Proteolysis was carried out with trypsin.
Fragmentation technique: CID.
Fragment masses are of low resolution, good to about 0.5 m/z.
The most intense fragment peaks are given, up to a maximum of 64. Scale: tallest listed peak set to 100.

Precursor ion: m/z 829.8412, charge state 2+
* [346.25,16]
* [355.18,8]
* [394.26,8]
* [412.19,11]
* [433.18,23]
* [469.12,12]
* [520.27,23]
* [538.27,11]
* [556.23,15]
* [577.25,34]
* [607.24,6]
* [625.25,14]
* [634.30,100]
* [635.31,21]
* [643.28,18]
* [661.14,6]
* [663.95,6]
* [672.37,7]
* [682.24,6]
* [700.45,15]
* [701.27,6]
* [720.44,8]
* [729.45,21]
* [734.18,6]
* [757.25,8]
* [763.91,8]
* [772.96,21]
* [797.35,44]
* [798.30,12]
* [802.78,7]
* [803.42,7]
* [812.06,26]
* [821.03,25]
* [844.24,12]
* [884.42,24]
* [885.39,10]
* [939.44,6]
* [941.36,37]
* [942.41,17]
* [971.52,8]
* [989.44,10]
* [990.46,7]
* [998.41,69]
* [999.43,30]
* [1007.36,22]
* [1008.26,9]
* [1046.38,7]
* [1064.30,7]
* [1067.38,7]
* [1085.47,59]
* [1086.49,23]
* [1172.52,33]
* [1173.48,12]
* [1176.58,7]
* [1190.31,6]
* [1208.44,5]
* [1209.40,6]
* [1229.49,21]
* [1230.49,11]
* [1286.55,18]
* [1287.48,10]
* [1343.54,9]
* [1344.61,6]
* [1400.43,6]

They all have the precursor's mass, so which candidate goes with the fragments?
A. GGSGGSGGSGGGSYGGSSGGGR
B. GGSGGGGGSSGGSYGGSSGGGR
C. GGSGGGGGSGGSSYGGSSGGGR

Candidate B, GGSGGGGGSSGGSYGGSSGGGR. Series b and y, matched ions: 16 for A, 21 for B and 19 for C.

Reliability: confident
Peak annotations: y4 346.25; y5 +S 433.18; y6 +S 520.27; y7 +G 577.25; y8 +G 634.30; y9 +Y 797.35; y10 +S 884.42; y11 +G 941.36; y12 +G 998.41; y13 +S 1085.47; y14 +S 1172.52; y15 +G 1229.49; y16 +G 1286.55; y17 +G 1343.54; y17^2 672.37; y19^2 +GG 729.45; y20^2 +S 772.96; b10 661.14; y13-H2O 1067.38; y19-H2O^2 720.44; y20-H2O^2 763.91; b6-H2O 355.18; b7-H2O 412.19; b8-H2O 469.12; b9-H2O 556.23; b10-H2O 643.28; b12-H2O 757.25; b13-H2O 844.24; b14-H2O 1007.36; b15-H2O 1064.30; b17-H2O 1208.44; b17-NH3 1209.40; precursor-H2O^2 821.03; y8 isotope 635.31; y9 isotope 798.30; y10 isotope 885.39; y11 isotope 942.41; y12 isotope 999.43; b14-H2O isotope 1008.26; y13 isotope 1086.49; y14 isotope 1173.48; y15 isotope 1230.49; y16 isotope 1287.48; y17 isotope 1344.61